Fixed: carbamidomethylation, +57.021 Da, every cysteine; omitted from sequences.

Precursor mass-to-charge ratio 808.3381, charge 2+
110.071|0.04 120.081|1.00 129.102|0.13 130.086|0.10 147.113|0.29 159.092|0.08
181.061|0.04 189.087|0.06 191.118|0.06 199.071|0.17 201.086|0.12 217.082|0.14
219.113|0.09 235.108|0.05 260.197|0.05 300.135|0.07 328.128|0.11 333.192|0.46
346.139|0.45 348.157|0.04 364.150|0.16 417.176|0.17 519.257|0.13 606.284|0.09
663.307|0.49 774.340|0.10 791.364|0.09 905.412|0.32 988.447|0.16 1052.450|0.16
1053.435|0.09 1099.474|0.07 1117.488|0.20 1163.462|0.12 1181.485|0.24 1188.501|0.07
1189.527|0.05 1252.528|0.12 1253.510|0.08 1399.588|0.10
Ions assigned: 120.08 imm(F), 129.10 y1-H2O+, 130.09 y1-NH3+, 147.11 y1+, 159.09 imm(W), 189.09 a2+, 191.12 internal-FA-CO, 199.07 b2-H2O+, 201.09 internal-AE, 217.08 b2+, 219.11 internal-FA, 235.11 internal-SF, 333.19 y2+, 346.14 b3-H2O+, 348.16 internal-FAE, 364.15 b3+, 417.18 b4-H2O+, 519.26 y4+, 606.28 y5+, 663.31 y6+, 774.34 y7-NH3+, 791.36 y7+, 905.41 y8+, 988.45 y9-CH4SO+, 1052.45 y9+, 1117.49 y10-CH4SO+, 1163.46 y10-H2O+, 1181.49 y10+, 1252.53 y11+, 1399.59 y12+
Candidates, best first:
1. ESFAEM(ox)NQGSGEWK	99%
Modifications: oxidation on M6 | Molecular formula: C68H98N18O26S | Bonds covered: 11 of 13 | Protein: Cytochrome c oxidase subunit 4 (cox4i1, Q6TNV0) | Position in protein: 88-101 | Protein's organism: Danio rerio | Precursor neutral mass: 1614.662 Da

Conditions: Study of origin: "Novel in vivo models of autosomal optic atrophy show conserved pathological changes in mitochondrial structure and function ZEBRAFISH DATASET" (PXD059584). The origin of the sample is Danio rerio. Conditions of this sample: material: larval heads. Protease: trypsin. Instrument: Q Exactive. Charge deconvolution was applied to those fragments whose charge was readable.